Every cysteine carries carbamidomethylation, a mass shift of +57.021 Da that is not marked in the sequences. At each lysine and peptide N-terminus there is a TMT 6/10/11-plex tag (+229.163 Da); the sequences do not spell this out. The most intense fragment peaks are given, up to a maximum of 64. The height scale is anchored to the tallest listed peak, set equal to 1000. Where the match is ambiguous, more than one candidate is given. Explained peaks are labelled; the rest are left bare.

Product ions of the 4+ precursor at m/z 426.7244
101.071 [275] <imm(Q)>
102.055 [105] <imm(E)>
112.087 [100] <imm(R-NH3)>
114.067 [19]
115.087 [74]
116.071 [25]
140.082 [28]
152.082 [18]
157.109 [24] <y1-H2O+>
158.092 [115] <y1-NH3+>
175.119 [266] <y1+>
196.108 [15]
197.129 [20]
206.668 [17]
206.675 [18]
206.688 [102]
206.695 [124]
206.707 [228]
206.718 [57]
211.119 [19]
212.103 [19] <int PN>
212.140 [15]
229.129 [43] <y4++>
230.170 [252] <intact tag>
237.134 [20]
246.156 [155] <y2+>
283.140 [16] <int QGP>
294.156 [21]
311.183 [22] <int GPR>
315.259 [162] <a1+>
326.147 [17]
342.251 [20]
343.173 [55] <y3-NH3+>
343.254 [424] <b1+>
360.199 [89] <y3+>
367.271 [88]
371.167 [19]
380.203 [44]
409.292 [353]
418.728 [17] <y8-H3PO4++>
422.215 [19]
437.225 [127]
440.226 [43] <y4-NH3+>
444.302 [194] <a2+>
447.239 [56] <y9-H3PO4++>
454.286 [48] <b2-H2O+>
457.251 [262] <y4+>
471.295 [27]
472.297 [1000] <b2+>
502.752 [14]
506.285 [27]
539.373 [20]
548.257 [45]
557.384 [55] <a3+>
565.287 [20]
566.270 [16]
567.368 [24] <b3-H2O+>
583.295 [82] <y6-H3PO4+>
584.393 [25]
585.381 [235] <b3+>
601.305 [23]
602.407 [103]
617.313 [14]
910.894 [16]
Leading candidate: LELQGPRGS(ph)PNAR
Confidence: 99%
Modified residues: phosphorylation on S9; Formula: C66[13C]4H120N22[15N]O24P; Explained intensity: 69%; Bond coverage: 7 of 12; From protein: Nucleolin (NCL, P19338); Residues: 555-567; Species: Homo sapiens; Neutral mass: 1702.868 Da

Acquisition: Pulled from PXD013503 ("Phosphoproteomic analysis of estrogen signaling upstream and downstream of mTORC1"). The sample comes from Homo sapiens. Sample details: strain: MCF-7; material: cells; mixed conditions: estrogen; estrogen plus rapamycin. Mass spectrometer: Q Exactive.